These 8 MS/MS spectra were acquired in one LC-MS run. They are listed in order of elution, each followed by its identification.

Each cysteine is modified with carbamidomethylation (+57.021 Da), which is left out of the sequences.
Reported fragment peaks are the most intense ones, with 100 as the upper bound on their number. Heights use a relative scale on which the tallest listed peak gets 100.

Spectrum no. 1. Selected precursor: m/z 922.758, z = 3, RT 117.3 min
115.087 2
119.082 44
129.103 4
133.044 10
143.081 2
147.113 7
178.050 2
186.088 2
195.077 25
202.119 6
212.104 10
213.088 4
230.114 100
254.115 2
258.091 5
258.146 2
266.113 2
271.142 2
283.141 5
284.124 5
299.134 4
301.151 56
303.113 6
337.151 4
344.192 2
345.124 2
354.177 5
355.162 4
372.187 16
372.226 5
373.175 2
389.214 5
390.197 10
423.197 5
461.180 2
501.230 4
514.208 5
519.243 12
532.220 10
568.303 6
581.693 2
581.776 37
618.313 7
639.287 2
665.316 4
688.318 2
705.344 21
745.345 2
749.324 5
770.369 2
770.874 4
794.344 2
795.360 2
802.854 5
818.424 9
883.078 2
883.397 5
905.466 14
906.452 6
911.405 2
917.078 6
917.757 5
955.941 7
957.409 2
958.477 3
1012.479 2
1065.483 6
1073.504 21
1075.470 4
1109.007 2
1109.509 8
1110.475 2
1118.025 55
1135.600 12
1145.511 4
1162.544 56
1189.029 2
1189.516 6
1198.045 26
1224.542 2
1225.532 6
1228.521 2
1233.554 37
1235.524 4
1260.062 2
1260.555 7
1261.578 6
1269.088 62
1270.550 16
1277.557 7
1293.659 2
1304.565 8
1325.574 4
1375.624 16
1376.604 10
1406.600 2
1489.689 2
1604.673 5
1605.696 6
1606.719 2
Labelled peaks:
147.113  y1+ +K
390.197  y3+ +NE
519.243  y4+ +E
618.313  y5+ +V
705.344  y6+ +S
818.424  y7+ +L
905.466  y8+ +S
1065.483  y9+ +C
1162.544  y10+ +P
581.776  y10++
1277.557  y11+ +D
639.287  y11++
1406.600  y12+ +E
955.941  y16++
1012.479  y17++ +I
1118.025  y19++ +PN
1198.045  y20++ +C
1233.554  y21++ +A
1269.088  y22++ +A
230.114  b2+ +TQ
301.151  b3+ +A
372.187  b4+ +A
532.220  b5+ +C
1489.689  b13+
745.345  b13++
802.854  b14++ +D
1189.029  b21++
129.103  y1-H2O+
258.146  y2-H2O+
373.175  y3-NH3+
501.230  y4-H2O+
688.318  y6-NH3+
1145.511  y10-NH3+
1260.555  y11-NH3+
1109.007  y19-H2O++
1189.516  y20-NH3++
1224.542  y21-H2O++
1260.062  y22-H2O++
212.104  b2-H2O+
213.088  b2-NH3+
283.141  b3-H2O+
284.124  b3-NH3+
354.177  b4-H2O+
355.162  b4-NH3+
514.208  b5-H2O+
1109.509  b10-NH3+
794.344  b14-NH3++
202.119  a2+
344.192  a4+
917.078  precursor-NH3+++
115.087  AA-CO internal
143.081  AA internal
258.091  CP internal
271.142  QAA internal
303.113  AAC internal
345.124  PCS internal
133.044  Imm-C(cam)
Best hit: TQAACPNIRNSFEDPCSLSVENEK - near certain, 99%
Formula: C113H180N34O43S2; Precursor neutral mass: 2765.252 Da

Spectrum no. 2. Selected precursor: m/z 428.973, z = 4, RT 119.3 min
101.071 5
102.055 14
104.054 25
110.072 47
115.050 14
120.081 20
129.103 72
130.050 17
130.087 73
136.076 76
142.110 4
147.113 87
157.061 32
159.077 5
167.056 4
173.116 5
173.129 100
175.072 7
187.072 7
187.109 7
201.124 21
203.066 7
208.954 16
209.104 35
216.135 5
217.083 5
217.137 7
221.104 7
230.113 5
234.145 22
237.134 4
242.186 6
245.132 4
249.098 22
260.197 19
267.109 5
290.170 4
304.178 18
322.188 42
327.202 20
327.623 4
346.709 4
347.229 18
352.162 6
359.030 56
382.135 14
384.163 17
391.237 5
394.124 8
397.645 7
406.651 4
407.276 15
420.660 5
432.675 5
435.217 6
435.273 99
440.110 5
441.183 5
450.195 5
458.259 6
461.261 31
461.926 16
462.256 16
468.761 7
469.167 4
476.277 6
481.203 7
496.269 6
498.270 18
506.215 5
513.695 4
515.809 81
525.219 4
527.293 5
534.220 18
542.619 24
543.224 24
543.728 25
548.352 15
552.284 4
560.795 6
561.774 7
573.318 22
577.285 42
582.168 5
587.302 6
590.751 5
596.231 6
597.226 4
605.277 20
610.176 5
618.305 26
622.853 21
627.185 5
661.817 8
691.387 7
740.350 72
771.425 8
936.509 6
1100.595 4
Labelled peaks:
147.113  y1+ +K
260.197  y2+ +L
391.237  y3+ +M
515.809  y9++
573.318  y10++ +D
622.853  y11++ +V
691.387  y12++ +H
461.261  y12+++
542.619  y14+++ +DE
203.066  b2+ +SD
469.167  b4+ +EH
605.277  b11++
661.817  b12++ +L
129.103  y1-H2O+
130.087  y1-NH3+
242.186  y2-H2O+
175.072  a2+
352.162  HVD internal
382.135  DEH internal
481.203  DEHV internal
102.055  Imm-E
104.054  Imm-M
110.072  Imm-H
Best hit: SDEHVDVRVDGLMLK - near certain, 99%
Formula: C72H121N21O25S; Precursor neutral mass: 1711.863 Da

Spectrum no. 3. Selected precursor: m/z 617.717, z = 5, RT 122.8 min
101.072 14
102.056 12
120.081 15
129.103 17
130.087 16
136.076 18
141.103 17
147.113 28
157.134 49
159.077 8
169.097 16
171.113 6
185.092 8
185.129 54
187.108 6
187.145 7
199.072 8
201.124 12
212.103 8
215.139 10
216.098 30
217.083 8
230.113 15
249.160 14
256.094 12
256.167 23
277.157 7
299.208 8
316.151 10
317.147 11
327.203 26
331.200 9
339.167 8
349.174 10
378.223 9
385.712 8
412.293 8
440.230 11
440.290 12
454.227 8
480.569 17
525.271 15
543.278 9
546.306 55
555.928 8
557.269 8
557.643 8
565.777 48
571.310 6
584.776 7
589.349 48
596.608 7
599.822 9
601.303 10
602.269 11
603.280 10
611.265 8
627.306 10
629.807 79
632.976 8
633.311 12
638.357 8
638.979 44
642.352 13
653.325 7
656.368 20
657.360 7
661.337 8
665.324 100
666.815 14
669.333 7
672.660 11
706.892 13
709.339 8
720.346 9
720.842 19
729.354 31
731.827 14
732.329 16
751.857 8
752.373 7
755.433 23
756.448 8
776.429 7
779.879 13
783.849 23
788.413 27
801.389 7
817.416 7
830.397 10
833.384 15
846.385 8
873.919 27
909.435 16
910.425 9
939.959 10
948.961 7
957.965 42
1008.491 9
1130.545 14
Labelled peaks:
147.113  y1+ +K
349.174  y3+ +SD
1130.545  y10+
565.777  y10++
629.807  y12++ +GA
665.324  y13++ +A
729.354  y14++ +Q
779.879  y15++ +T
830.397  y16++ +T
873.919  y17++ +S
909.435  y18++ +A
957.965  y19++ +P
638.979  y19+++
1008.491  y20++ +T
672.660  y20+++
185.129  b2+ +LA
256.167  b3+ +A
327.203  b4+ +A
440.290  b5+ +I
656.368  b7+ +SE
755.433  b8+ +V
129.103  y1-H2O+
130.087  y1-NH3+
230.113  y4-H2O++
557.269  y10-NH3++
720.346  y14-H2O++
720.842  y14-NH3++
948.961  y19-H2O++
638.357  b7-H2O+
157.134  a2+
299.208  a4+
412.293  a5+
141.103  PA-CO internal
159.077  AS internal
169.097  PA internal
187.108  VS internal
199.072  SE-H2O internal
201.124  IS internal
216.098  SQ internal
217.083  SE internal
316.151  SEV internal
317.147  SQT internal
101.072  Imm-Q
102.056  Imm-E
Best hit: LAAAISEVVSQTPASTTQAGAPPRDTSQSDK - near certain, 99%
Formula: C128H214N38O50; Precursor neutral mass: 3083.549 Da

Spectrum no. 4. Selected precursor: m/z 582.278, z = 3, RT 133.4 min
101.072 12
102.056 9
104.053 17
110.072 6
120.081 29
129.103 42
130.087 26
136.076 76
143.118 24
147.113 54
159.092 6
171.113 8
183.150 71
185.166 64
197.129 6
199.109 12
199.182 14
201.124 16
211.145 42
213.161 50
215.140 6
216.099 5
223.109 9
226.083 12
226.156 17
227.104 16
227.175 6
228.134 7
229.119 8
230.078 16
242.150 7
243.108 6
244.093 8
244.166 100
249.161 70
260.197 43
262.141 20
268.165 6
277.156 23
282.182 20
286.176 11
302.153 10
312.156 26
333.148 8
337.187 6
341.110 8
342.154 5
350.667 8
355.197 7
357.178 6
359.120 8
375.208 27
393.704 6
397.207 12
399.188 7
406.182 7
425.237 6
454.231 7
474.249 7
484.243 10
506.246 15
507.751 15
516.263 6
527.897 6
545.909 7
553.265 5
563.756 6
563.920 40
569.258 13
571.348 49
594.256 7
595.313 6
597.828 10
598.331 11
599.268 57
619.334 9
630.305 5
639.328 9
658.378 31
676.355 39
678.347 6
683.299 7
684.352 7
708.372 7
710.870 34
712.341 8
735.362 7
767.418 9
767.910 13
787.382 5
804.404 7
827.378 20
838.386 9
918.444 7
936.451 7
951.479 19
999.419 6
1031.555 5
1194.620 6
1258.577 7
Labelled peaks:
147.113  y1+ +K
244.166  y2+ +P
375.208  y3+ +M
506.246  y4+ +M
619.334  y5+ +L
676.355  y6+ +G
804.404  y7+ +Q
918.444  y8+ +N
211.145  b2+ +PL
268.165  b3+ +G
355.197  b4+ +S
484.243  b5+ +E
599.268  b6+ +D
712.341  b7+ +I
827.378  b8+ +D
129.103  y1-H2O+
130.087  y1-NH3+
226.156  y2-H2O+
787.382  y7-NH3+
337.187  b4-H2O+
183.150  a2+
684.352  a7+
302.153  GLM internal
101.072  Imm-Q
102.056  Imm-E
104.053  Imm-M
Best hit: PLGSEDIDNQGLMMPK - very likely, 90%
Formula: C73H121N19O26S2; Precursor neutral mass: 1743.812 Da

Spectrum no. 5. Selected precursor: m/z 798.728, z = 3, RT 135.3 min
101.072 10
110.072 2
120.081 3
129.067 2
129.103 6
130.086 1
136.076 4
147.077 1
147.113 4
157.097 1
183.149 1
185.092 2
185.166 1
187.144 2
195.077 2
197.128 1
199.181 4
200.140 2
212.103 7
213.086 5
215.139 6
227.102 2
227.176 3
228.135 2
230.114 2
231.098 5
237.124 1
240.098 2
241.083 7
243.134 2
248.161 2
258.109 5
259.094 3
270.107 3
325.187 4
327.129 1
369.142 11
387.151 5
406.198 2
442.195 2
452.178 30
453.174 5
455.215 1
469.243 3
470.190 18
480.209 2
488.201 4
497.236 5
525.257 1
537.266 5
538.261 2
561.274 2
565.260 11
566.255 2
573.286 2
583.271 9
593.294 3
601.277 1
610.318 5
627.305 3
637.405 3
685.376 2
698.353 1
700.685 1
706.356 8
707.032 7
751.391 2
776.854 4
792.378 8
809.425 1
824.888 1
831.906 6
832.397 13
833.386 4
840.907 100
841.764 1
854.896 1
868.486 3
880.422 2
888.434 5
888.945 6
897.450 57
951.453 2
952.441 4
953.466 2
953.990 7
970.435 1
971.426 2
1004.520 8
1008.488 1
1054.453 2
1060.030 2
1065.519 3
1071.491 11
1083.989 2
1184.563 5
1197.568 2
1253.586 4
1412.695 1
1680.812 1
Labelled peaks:
147.113  y1+ +K
248.161  y2+ +T
970.435  y7+
1071.491  y8+ +T
1184.563  y9+ +I
706.356  y11++ +NL
792.378  y13++ +GD
1680.812  y14+ +P
840.907  y14++
897.450  y15++ +L
953.990  y16++ +I
1004.520  y17++ +T
259.094  b2+ +EE
387.151  b3+ +Q
488.201  b4+ +T
601.277  b5+ +I
129.103  y1-H2O+
130.086  y1-NH3+
952.441  y7-H2O+
1054.453  y8-NH3+
831.906  y14-H2O++
832.397  y14-NH3++
888.434  y15-H2O++
888.945  y15-NH3++
1060.030  y18-NH3++
241.083  b2-H2O+
369.142  b3-H2O+
470.190  b4-H2O+
583.271  b5-H2O+
1008.488  b17-NH3++
231.098  a2+
573.286  a5+
187.144  TI-CO internal
197.128  TI-H2O internal
199.181  IL-CO internal
200.140  NL-CO internal
212.103  QT-H2O internal
215.139  TI internal
227.176  IL internal
228.135  NL internal
230.114  QT internal
240.098  EQ-H2O internal
258.109  EQ internal
270.107  PGD internal
497.236  PGDNL internal
610.318  PGDNLI internal
101.072  Imm-Q
136.076  Imm-Y
Best hit: EEQTILPGDNLITECRYNTK - near certain, 99%
Formula: C101H164N28O37S; Precursor neutral mass: 2393.162 Da

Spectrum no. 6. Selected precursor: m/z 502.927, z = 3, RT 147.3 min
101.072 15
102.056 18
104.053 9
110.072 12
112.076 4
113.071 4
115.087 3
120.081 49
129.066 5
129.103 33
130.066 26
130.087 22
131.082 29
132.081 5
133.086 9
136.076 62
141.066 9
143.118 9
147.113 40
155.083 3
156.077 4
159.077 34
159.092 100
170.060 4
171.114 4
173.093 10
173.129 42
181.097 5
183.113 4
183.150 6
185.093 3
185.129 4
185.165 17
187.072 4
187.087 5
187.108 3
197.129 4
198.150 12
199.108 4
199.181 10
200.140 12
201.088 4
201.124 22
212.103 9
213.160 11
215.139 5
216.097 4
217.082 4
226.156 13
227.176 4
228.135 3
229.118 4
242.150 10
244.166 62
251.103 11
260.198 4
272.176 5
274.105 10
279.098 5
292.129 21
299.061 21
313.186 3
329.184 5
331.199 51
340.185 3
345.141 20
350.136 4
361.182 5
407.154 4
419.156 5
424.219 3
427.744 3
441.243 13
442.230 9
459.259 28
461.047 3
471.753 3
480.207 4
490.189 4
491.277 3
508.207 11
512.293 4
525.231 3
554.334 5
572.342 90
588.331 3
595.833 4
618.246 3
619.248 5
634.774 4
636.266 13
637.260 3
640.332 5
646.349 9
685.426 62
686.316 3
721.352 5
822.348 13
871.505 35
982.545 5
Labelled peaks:
147.113  y1+ +K
244.166  y2+ +P
331.199  y3+ +S
459.259  y4+ +Q
572.342  y5+ +L
685.426  y6+ +L
871.505  y7+ +W
159.077  b2+ +AS
345.141  b4+ +AD
508.207  b5+ +Y
636.266  b6+ +Q
822.348  b7+ +W
129.103  y1-H2O+
130.087  y1-NH3+
226.156  y2-H2O+
313.186  y3-H2O+
441.243  y4-H2O+
442.230  y4-NH3+
554.334  y5-H2O+
427.744  y7-NH3++
982.545  y8-NH3+
491.277  y8-H2O++
141.066  b2-H2O+
212.103  b3-H2O+
490.189  b5-H2O+
131.082  a2+
480.207  a5+
185.093  SP internal
187.072  AD internal
199.181  LL-CO internal
216.097  QS internal
227.176  LL internal
242.150  LQ internal
251.103  DY-CO internal
274.105  SAD internal
279.098  DY internal
292.129  YQ internal
329.184  LQS internal
350.136  ADY internal
407.154  DYQ internal
101.072  Imm-Q
136.076  Imm-Y
159.092  Imm-W
Best hit: ASADYQWLLQSPK - near certain, 99%
Formula: C69H103N17O21; Precursor neutral mass: 1505.759 Da

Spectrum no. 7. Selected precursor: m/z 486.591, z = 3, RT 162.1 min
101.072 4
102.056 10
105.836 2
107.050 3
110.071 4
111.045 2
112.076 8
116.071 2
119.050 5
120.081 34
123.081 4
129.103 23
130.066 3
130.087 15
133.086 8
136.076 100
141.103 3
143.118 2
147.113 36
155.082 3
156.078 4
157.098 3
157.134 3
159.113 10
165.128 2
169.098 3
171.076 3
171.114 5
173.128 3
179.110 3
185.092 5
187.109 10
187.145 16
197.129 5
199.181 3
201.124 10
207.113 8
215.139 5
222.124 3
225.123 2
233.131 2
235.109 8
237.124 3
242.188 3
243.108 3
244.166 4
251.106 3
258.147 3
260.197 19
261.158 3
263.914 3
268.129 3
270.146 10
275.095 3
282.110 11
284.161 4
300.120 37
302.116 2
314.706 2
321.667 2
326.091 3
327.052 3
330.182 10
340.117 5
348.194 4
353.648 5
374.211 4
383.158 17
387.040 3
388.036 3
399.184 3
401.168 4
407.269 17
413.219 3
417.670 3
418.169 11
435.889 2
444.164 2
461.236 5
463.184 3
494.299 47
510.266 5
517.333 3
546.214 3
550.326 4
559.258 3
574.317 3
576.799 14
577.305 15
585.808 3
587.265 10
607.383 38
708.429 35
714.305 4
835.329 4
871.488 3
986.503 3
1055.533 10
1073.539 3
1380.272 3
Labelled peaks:
147.113  y1+ +K
260.197  y2+ +L
407.269  y3+ +F
494.299  y4+ +S
607.383  y5+ +L
708.429  y6+ +T
871.488  y7+ +Y
1073.539  y9+ +SD
585.808  y10++ +P
187.109  b2+ +VS
587.265  b6+
129.103  y1-H2O+
130.087  y1-NH3+
242.188  y2-H2O+
1055.533  y9-H2O+
576.799  y10-H2O++
169.098  b2-H2O+
270.146  b3-H2O+
159.113  a2+
157.098  PS-CO internal
173.128  LS-CO internal
185.092  PS internal
187.145  TL-CO internal
197.129  TL-H2O internal
201.124  LS internal
207.113  SF-CO internal
215.139  TL internal
235.109  SF internal
261.158  FL internal
282.110  PSD-H2O internal
300.120  PSD internal
330.182  LSF-H2O internal
348.194  LSF internal
401.168  TPSD internal
463.184  PSDY internal
120.081  Imm-F
136.076  Imm-Y
577.305  y10-H2O++ M+1
Best hit: VSTPSDYTLSFLK - near certain, 99%
Formula: C67H104N14O22; Precursor neutral mass: 1456.751 Da

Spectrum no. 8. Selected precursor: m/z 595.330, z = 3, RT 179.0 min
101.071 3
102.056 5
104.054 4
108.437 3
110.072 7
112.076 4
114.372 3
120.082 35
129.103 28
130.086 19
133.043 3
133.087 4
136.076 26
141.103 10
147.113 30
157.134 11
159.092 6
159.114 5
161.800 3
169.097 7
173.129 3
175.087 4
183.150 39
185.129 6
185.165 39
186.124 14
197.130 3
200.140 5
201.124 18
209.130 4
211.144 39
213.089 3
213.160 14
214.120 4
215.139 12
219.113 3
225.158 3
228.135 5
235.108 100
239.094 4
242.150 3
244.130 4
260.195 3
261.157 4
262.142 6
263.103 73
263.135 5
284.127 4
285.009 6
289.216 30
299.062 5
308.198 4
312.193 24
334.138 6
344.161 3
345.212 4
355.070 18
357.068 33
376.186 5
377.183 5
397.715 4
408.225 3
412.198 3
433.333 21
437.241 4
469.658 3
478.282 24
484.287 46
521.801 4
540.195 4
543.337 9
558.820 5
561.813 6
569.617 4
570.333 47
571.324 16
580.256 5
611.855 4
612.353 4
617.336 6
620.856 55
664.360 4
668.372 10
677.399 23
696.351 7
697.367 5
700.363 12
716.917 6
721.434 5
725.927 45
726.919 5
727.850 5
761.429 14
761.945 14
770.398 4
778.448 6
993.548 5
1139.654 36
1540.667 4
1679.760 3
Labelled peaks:
147.113  y1+ +K
262.142  y2+ +D
376.186  y3+ +N
521.801  y9++
1139.654  y10+ +P
570.333  y10++
620.856  y11++ +T
677.399  y12++ +L
725.927  y13++ +P
484.287  y13+++
263.103  b2+ +DF
334.138  b3+ +A
129.103  y1-H2O+
130.086  y1-NH3+
244.130  y2-H2O+
561.813  y10-NH3++
611.855  y11-H2O++
612.353  y11-NH3++
716.917  y13-H2O++
235.108  a2+
141.103  AP-CO internal
157.134  AL-CO internal
169.097  AP internal
183.150  PL-CO internal
185.129  AL internal
185.165  IV-CO internal
197.130  LT-H2O internal
200.140  NI-CO internal
211.144  PL internal
213.160  IV internal
215.139  LT internal
219.113  FA internal
228.135  NI internal
312.193  PLT internal
120.082  Imm-F
Best hit: DFAPLTPNIVRALNDK - near certain, 99%
Formula: C80H130N22O24; Precursor neutral mass: 1782.968 Da

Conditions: Species of origin: Homo sapiens. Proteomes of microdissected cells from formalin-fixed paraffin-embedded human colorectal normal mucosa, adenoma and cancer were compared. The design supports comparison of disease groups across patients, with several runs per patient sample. Sample conditions: material: colorectal tissue, microdissected cells (FFPE); clinical group: adenoma. Digest: trypsin. MS/MS fragmentation: HCD.